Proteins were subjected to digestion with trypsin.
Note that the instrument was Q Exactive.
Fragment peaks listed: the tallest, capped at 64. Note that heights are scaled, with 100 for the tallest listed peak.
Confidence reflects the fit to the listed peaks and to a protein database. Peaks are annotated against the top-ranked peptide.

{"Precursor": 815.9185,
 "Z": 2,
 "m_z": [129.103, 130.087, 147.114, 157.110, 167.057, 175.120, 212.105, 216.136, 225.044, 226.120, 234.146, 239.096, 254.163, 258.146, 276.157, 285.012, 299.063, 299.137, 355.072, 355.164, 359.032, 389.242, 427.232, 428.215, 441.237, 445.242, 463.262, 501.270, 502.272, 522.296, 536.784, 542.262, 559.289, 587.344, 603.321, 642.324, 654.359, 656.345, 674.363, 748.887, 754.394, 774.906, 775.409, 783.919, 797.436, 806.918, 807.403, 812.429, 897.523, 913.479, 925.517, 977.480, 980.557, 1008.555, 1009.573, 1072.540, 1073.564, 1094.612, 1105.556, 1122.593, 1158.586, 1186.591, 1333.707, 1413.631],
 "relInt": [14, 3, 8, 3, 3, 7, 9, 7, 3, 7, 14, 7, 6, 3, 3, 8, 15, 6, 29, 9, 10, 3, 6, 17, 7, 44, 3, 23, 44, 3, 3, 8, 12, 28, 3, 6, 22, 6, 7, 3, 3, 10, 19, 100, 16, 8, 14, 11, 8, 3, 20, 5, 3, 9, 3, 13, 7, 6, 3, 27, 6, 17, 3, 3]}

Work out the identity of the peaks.
129.103 is y1-H2O, 130.087 is y1-NH3, 147.114 is y1, 216.136 is y2-H2O, 234.146 is y2, 254.163 is b2, 299.137 is internal-PNS, 427.232 is y4-H2O, 428.215 is y4-NH3, 445.242 is y4, 463.262 is b9^2, 536.784 is b10^2, 542.262 is y5-NH3, 559.289 is y5, 642.324 is b12^2, 654.359 is b6, 783.919 is prec-CH4SO^2, 806.918 is prec-H2O^2, 807.403 is prec-NH3^2, 812.429 is b8, 897.523 is a9, 913.479 is y9-CH4SO, 925.517 is b9, 977.480 is y9, 1008.555 is b10-CH4SO, 1072.540 is b10, 1122.593 is b11-CH4SO, 1186.591 is b11

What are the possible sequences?
RPITADSALM[Oxidation]NPNSK - high